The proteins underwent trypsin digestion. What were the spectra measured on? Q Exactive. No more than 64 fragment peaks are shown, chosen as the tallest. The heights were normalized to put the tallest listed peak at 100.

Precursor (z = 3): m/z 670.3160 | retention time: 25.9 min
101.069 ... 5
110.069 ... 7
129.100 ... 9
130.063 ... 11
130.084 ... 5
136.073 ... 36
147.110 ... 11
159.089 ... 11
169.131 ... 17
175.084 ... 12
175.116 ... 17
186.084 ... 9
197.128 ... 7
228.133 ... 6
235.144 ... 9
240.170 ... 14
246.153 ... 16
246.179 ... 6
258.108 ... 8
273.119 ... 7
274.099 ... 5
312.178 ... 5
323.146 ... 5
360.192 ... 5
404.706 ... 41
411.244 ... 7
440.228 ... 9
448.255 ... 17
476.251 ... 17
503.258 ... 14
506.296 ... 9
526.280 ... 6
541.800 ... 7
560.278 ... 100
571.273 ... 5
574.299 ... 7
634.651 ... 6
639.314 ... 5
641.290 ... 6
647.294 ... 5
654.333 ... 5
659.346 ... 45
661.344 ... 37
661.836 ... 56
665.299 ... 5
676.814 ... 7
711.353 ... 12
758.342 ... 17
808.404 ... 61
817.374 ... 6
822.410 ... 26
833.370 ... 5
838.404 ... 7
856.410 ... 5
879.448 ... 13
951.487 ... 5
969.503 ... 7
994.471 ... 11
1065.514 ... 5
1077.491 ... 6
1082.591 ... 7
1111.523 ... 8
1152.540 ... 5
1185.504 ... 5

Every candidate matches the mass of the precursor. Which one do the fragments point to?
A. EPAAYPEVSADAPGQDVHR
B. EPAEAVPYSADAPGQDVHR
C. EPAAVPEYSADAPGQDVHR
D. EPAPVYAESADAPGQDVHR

Answer: D
In terms of matched b and y ions, the counts are 15 for A, 14 for B, 14 for C and 17 for D.

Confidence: 99%
Marked peaks:
175.116 y1
312.178 y2
411.244 y3
526.280 y4
654.333 y5
711.353 y6
808.404 y7
404.706 y7++
879.448 y8
440.228 y8++
994.471 y9
1065.514 y10
1152.540 y11
641.290 y12++
676.814 y13++
758.342 y14++
856.410 y16++
571.273 y16+++
476.251 b5-H2O
639.314 b6-H2O
258.108 internal ADA
360.192 internal PVY
110.069 immonium H
136.073 immonium Y